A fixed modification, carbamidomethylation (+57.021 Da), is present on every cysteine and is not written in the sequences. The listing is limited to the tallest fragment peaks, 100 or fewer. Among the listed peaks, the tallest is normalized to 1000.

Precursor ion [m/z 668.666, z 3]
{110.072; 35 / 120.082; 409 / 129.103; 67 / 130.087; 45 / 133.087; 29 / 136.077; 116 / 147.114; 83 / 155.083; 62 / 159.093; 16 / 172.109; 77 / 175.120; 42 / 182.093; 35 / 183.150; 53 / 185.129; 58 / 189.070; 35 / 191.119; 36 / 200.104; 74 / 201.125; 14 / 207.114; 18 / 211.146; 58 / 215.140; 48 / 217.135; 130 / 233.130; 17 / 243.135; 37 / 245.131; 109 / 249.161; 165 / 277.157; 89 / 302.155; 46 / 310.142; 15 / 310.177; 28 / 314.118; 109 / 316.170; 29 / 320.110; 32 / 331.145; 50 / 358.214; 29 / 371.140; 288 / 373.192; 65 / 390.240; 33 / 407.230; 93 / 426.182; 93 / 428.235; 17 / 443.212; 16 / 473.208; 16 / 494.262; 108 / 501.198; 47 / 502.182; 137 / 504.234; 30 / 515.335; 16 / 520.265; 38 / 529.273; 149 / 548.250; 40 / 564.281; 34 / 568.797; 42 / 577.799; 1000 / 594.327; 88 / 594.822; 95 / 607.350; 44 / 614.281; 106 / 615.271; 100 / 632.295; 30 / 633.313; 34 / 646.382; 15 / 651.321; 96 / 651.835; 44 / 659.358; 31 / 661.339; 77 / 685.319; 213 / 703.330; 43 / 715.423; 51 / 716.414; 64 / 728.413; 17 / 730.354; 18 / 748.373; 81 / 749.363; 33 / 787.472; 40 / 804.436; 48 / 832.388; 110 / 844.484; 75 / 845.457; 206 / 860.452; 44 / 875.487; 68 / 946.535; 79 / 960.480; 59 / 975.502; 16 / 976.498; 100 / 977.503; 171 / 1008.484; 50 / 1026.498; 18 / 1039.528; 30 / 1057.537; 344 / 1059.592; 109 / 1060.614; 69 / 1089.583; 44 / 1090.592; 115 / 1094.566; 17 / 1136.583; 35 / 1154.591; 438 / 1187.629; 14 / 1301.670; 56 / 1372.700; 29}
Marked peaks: 147.114: y1, 310.177: y2, 407.230: y3, 494.262: y4, 607.350: y5, 845.457: y7, 960.480: y8, 1057.537: y9, 529.273: y9^2+, 1154.591: y10, 577.799: y10^2+, 1301.670: y11, 1372.700: y12, 200.104: b2, 331.145: b3, 632.295: b6, 703.330: b7, 129.103: y1-18, 130.087: y1-17, 1039.528: y9-18, 520.265: y9-18^2+, 1136.583: y10-18, 568.797: y10-18^2+, 182.093: b2-18, 314.118: b3-17, 371.140: b4-17, 501.198: b5-18, 502.182: b5-17, 614.281: b6-18, 615.271: b6-17, 685.319: b7-18, 832.388: b8-18, 1026.498: b10-18, 172.109: a2, 185.129: int LA, 189.070: int MG, 201.125: int IS, 245.131: int ML, 302.155: int GML, 310.142: int PPD, 316.170: int MLA, 320.110: int MGM, 373.192: int GMLA, 548.250: int PPDTH, 564.281: int PDTHI, 661.339: int PPDTHI, 110.072: immonium H, 120.082: immonium F, 136.077: immonium Y
Shortlist:
1. QAMGMLAFPPDTHISPYK (confidence 0.99)
Mods: none; Monoisotopic mass: 2002.9645 Da; Explained intensity: 66%; From protein: E3 ubiquitin-protein transferase MAEA (MAEA, Q7L5Y9); Protein positions: 238-255; Protein's organism: Homo sapiens; Observed mass: 2002.976 Da

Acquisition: organism=Homo sapiens. Protein cleavage by trypsin. The spectra were recorded with HCD fragmentation.